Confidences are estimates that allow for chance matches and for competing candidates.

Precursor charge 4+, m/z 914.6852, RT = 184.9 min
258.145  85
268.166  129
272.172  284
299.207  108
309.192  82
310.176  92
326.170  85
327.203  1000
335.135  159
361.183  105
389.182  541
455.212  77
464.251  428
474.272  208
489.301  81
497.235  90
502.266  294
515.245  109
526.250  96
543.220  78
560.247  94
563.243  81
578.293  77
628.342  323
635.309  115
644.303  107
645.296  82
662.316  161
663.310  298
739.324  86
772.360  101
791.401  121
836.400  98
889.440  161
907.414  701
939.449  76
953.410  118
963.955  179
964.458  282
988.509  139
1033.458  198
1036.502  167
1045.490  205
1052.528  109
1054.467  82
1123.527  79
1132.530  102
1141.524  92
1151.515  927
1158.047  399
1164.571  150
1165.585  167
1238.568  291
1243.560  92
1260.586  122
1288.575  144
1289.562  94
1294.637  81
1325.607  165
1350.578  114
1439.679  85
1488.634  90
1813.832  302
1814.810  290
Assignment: NLVFSSSATVYGNPQYLPLDEAHPTGGC[Carbamidomethyl]TNPYGK as its M+1 isotope
Confidence in the match: 65%
Could also be: NLVFSSSATVYGN[Deamidated]PQYLPLDEAHPTGGC[Carbamidomethyl]TNPYGK [20%]
Protein match: UDP-glucose 4-epimerase (GALE, Q14376)
Residues: 126-159
Measured neutral mass: 3654.712 Da (M+1 peak)
Interpreted peaks for the first candidate:
299.21	a3
309.19	b3-H2O
310.18	b3-NH3
326.17	internal PLD
327.20	b3
335.14	internal YGN
389.18	internal PQY
455.21	internal PLDE
464.25	y4
474.27	b4
502.27	internal PQYL
526.25	internal PLDEA
578.29	y5
662.32	y6-NH3
663.31	internal PLDEAH
772.36	y21^3
889.44	b9-H2O
907.41	y17^2
953.41	y9
963.96	y18^2
964.46	y18^2 iso1
988.51	b10-H2O
1045.49	y19^2
1054.47	y10
1151.52	y11
1158.05	y21^2
1243.56	y23^2
1288.58	y12
1488.63	y14
1813.83	y17

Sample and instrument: organism=Homo sapiens. The sample: material: cell line; strain: COV318. Proteins were subjected to digestion with trypsin. Peptides were fragmented with HCD.